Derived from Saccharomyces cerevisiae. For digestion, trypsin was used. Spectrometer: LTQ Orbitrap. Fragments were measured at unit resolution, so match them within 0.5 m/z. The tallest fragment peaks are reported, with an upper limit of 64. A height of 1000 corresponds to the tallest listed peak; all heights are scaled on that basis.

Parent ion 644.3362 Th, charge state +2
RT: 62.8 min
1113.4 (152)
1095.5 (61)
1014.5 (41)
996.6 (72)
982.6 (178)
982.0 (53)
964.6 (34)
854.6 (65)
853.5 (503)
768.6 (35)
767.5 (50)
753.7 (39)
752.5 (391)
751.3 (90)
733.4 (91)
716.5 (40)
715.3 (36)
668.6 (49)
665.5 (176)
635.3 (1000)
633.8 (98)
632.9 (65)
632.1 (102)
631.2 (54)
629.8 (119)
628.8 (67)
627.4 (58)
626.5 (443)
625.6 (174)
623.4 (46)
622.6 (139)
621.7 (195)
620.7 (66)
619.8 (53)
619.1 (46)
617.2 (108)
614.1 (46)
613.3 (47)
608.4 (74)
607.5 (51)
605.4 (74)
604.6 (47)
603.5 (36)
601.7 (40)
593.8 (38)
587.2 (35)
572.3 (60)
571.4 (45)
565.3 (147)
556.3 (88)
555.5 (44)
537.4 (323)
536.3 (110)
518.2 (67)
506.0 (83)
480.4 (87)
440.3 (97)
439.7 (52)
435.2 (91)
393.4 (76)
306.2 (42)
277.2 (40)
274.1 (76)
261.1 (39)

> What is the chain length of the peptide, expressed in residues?
It contains 12 residues.

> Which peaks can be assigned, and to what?
mz,ion
635.3,precursor-H2O(2+)
853.5,y8
752.5,y7
537.4,y5
982.6,y9
665.5,y6
565.3,y10(2+)
536.3,b5
733.4,b7-H2O
435.2,b4
751.3,b7
556.3,y10-H2O(2+)
480.4,y4
393.4,y3
518.2,b5-H2O
854.6,y8 isotope
306.2,b3
753.7,y7 isotope
593.8,y11(2+)
964.6,y9-H2O

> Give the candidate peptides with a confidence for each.
TGFETSQGSLVR[Label:13C(6)] (confident)

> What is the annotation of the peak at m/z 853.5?
m/z 853.5: y8, the last 8 residues (TSQGSLVR), charge 1+.

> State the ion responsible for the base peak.
m/z 635.3 corresponds to precursor-H2O(2+), i.e. the whole peptide after loss of water.

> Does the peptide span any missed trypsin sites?
None present.